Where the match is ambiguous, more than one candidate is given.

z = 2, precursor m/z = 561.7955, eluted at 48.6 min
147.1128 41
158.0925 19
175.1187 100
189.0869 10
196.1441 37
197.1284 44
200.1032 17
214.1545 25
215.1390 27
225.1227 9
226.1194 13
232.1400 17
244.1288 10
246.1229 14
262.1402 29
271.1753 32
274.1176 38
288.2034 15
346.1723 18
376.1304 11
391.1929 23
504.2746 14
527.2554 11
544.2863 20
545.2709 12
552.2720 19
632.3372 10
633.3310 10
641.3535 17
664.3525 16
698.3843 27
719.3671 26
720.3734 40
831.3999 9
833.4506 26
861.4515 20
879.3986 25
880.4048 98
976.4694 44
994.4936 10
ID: LRELEGYDK (confidence 98%)
Molecular formula: C49H79N13O17 | Monoisotopic mass: 1121.5717 Da | Error: +4.2 ppm | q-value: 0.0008 | From protein: Leucine-rich repeat-containing protein 57 (LRRC57, Q8N9N7) | Position in protein: 218-226 | Organism: Homo sapiens
What each peak is:
147.1128 41 y1
158.0925 19 unknown
175.1187 100 unknown
189.0869 10 unknown
196.1441 37 unknown
197.1284 44 unknown
200.1032 17 unknown
214.1545 25 unknown
215.1390 27 unknown
225.1227 9 unknown
226.1194 13 unknown
232.1400 17 unknown
244.1288 10 y2-H2O
246.1229 14 unknown
262.1402 29 y2
271.1753 32 unknown
274.1176 38 unknown
288.2034 15 unknown
346.1723 18 unknown
376.1304 11 unknown
391.1929 23 unknown
504.2746 14 unknown
527.2554 11 unknown
544.2863 20 unknown
545.2709 12 unknown
552.2720 19 unknown
632.3372 10 unknown
633.3310 10 unknown
641.3535 17 b5
664.3525 16 unknown
698.3843 27 b6
719.3671 26 unknown
720.3734 40 unknown
831.3999 9 unknown
833.4506 26 a7
861.4515 20 b7
879.3986 25 unknown
880.4048 98 unknown
976.4694 44 b8
994.4936 10 unknown

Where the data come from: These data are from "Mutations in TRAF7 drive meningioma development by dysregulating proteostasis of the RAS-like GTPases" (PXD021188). The sample was obtained from Homo sapiens. Sample details: material: primary meningeal cells; extract: tryptic digest, total proteome. The sample was digested using trypsin. Acquired on Q Exactive HF.